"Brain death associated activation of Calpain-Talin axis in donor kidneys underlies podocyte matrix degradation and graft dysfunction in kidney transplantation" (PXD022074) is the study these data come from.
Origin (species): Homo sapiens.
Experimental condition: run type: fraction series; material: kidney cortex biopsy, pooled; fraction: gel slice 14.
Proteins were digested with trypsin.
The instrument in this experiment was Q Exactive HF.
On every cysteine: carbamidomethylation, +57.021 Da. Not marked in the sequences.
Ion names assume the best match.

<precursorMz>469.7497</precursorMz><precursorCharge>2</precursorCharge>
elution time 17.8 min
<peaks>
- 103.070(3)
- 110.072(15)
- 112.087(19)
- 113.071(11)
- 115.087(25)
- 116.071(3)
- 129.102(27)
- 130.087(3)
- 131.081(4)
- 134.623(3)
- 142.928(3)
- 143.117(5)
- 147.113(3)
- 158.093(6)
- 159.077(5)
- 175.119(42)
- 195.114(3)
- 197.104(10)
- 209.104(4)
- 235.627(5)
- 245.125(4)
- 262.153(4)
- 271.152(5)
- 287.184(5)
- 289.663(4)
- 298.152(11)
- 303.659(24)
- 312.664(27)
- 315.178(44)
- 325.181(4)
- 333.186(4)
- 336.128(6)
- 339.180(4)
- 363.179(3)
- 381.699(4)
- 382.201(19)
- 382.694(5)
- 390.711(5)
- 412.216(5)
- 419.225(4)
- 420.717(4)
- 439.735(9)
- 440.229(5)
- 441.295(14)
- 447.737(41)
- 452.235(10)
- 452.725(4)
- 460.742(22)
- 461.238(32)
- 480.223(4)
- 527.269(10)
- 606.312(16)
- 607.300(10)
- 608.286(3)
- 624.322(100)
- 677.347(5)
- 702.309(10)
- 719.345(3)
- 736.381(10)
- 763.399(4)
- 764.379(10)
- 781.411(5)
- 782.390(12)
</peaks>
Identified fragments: 175.12 (y1 +R), 262.15 (y2 +S), 333.19 (y3 +A), 235.63 (y4 2+ +H), 527.27 (y5 +G), 624.32 (y6 +P), 312.66 (y6 2+), 390.71 (y7 2+ +R), 419.23 (y8 2+ +G), 159.08 (b2 +TG), 315.18 (b3 +R), 606.31 (b6 +PGH), 303.66 (b6 2+), 677.35 (b7 +A), 339.18 (b7 2+), 764.38 (b8 +S), 382.69 (b8 2+), 158.09 (y1-NH3), 245.13 (y2-NH3), 452.24 (y4-H2O), 607.30 (y6-NH3), 763.40 (y7-NH3), 382.20 (y7-NH3 2+), 298.15 (b3-NH3), 131.08 (a2), 287.18 (a3), 736.38 (a8), 460.74 (prec-H2O 2+), 461.24 (prec-NH3 2+), 209.10 (int. HA), 363.18 (int. PGHA), 110.07 (Imm-H), 112.09 (Imm-R-NH3)
Top hit: TGRPGHASR (confident, 99%)
Matched intensity: 67%
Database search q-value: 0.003
From protein: Aminoacylase-1 (ACY1, Q03154)
Protein positions: 201-209
Species: Homo sapiens
Neutral mass: 937.485 Da
Residues whose order the peaks leave open: none